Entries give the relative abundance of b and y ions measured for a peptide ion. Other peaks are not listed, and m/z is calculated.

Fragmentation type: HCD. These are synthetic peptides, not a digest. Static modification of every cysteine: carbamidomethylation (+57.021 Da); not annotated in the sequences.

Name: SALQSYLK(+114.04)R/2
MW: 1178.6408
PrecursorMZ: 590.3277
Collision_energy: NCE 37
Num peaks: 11
159.076 20 b2
175.119 19 y1
272.160 10 b3
417.257 12 y2
487.251 1 b5
530.341 18 y3
693.404 25 y4
763.398 5 b7
780.436 100 y5
908.495 50 y6
1021.579 12 y7

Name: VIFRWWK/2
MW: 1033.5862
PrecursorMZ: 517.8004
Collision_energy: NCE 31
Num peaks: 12
147.113 16 y1
213.160 16 b2
333.192 6 y2
411.724 8 y5++
468.266 29 y6++
516.329 10 b4
519.271 3 y3
675.373 7 y4
702.409 12 b5
822.441 100 y5
888.488 20 b6
935.525 24 y6

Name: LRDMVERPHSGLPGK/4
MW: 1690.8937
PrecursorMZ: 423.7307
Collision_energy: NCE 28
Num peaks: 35
147.113 25 y1
151.097 15 y3++
193.113 1 b3++
204.134 23 y2
207.639 1 y4++
270.192 3 b2
279.666 11 y6++
301.187 100 y3
316.851 3 y9+++
378.866 25 b9+++
385.219 28 b3
392.888 3 y11+++
407.877 23 b10+++
414.271 8 y4
426.884 45 b11+++
436.568 7 y12+++
450.740 11 b7++
464.579 17 b12+++
471.293 16 y5
474.772 3 y9++
496.930 1 b13+++
499.266 23 b8++
515.937 13 b14+++
516.260 33 b4
526.944 4 y14+++
539.294 35 y10++
558.325 19 y6
567.795 77 b9++
588.828 13 y11++
611.311 3 b10++
615.328 4 b5
639.822 73 b11++
696.364 81 b12++
744.371 3 b6
792.436 1 y8

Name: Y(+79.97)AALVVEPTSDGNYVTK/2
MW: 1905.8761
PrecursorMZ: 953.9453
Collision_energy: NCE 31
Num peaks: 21
147.113 2 y1
248.160 6 y2
315.074 48 b2
347.229 4 y3
386.111 98 b3
499.195 38 b4
510.292 5 y4
541.262 6 y10++
598.264 32 b5
624.335 1 y5
681.357 20 y6
697.332 8 b6
796.384 5 y7
826.375 3 b7
883.416 7 y8
984.463 5 y9
1081.516 100 y10
1210.559 45 y11
1309.627 59 y12
1408.695 27 y13
1521.780 3 y14

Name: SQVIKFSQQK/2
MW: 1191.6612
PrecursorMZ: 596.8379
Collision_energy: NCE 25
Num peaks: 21
147.113 15 y1
216.098 100 b2
275.171 9 y2
315.166 80 b3
383.216 3 y6++
403.230 4 y3
428.250 24 b4
439.758 6 y7++
459.756 3 b8++
489.293 46 y8++
490.262 19 y4
523.785 1 b9++
553.322 8 y9++
637.330 51 y5
703.414 14 b6
765.425 63 y6
790.446 5 b7
878.509 69 y7
918.504 11 b8
977.578 54 y8
1046.563 13 b9

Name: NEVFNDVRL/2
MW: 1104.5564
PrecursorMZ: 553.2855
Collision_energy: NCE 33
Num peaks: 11
132.102 2 y1
244.093 65 b2
288.203 6 y2
343.161 23 b3
382.208 2 y6++
387.271 59 y3
502.298 9 y4
616.341 29 y5
763.410 100 y6
862.478 67 y7
991.521 3 y8

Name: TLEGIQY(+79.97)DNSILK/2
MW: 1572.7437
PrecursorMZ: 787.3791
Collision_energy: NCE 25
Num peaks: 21
147.113 16 y1
215.139 63 b2
260.197 18 y2
344.182 22 b3
373.281 3 y3
401.203 30 b4
460.313 5 y4
514.287 16 b5
530.739 31 y8++
574.356 10 y5
587.281 4 y9++
615.792 7 y10++
642.346 2 b6
680.313 68 y11++
689.383 16 y6
736.855 14 y12++
932.412 60 y7
1060.471 100 y8
1173.555 20 y9
1230.577 94 y10
1359.619 27 y11

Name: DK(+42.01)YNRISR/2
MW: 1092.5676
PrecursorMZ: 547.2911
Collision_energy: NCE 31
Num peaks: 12
175.119 17 y1
262.151 5 y2
286.140 17 b2
360.177 1 b5++
375.235 5 y3
404.725 4 y6++
449.203 3 b3
489.778 100 y7++
719.347 5 b5
808.442 2 y6
832.431 5 b6
919.463 10 b7

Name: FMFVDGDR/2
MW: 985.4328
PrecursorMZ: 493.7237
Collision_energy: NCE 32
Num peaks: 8
175.119 11 y1
279.116 21 b2
347.167 31 y3
426.185 3 b3
462.194 25 y4
561.263 32 y5
708.331 100 y6
839.372 14 y7

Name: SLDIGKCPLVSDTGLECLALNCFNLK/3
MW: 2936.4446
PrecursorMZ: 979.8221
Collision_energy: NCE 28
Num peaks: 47
147.113 26 y1
201.123 37 b2
260.197 18 y2
261.158 8 y4++
316.150 63 b3
374.240 39 y3
429.234 16 b4
436.221 3 b8++
486.256 8 b5
492.763 3 b9++
521.308 26 y4
542.297 5 b10++
614.351 11 b6
626.812 5 y10++
643.326 3 b12++
681.339 42 y5
691.334 8 y11++
693.850 8 b13++
722.361 11 b14++
747.876 3 y12++
774.381 37 b7
776.387 5 y13++
778.903 8 b15++
795.382 97 y6
843.424 8 b16++
884.424 11 y15++
908.466 82 y7
979.503 100 y8
979.982 32 b18++
984.518 24 b9
1015.500 5 b19++
1083.587 47 b10
1092.587 32 y9
1162.558 3 y20++
1170.619 8 b11
1226.605 5 y21++
1252.618 37 y10
1285.646 8 b12
1381.660 26 y11
1386.693 5 b13
1425.714 3 y25++
1443.715 8 b14
1494.744 5 y12
1551.766 5 y13
1556.799 5 b15
1652.813 3 y14
1685.841 5 b16

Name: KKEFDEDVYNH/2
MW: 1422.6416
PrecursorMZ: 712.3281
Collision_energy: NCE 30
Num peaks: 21
156.077 100 y1
257.197 22 b2
270.120 42 y2
386.240 12 b3
433.183 23 y3
496.240 2 b8++
532.251 18 y4
533.308 5 b4
634.793 3 b10++
647.278 7 y5
648.281 33 y10++
776.321 15 y6
777.378 7 b6
891.348 12 y7
892.405 16 b7
991.473 15 b8
1038.416 20 y8
1154.536 18 b9
1167.459 30 y9
1268.579 29 b10
1295.554 7 y10

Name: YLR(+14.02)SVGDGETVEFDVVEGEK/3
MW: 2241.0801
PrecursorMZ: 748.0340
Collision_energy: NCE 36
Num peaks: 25
147.113 15 y1
276.155 5 y2
277.155 4 b2
333.177 64 y3
403.214 4 b7++
462.219 64 y4
496.246 6 b9++
534.303 6 b4
546.770 18 b10++
561.288 56 y5
633.372 22 b5
660.356 42 y6
690.393 17 b6
775.383 73 y7
805.420 95 b7
862.442 56 b8
922.452 100 y8
991.484 99 b9
1048.495 27 b19++
1051.494 91 y9
1092.532 55 b10
1150.563 21 y10
1191.600 17 b11
1251.610 7 y11
1320.643 6 b12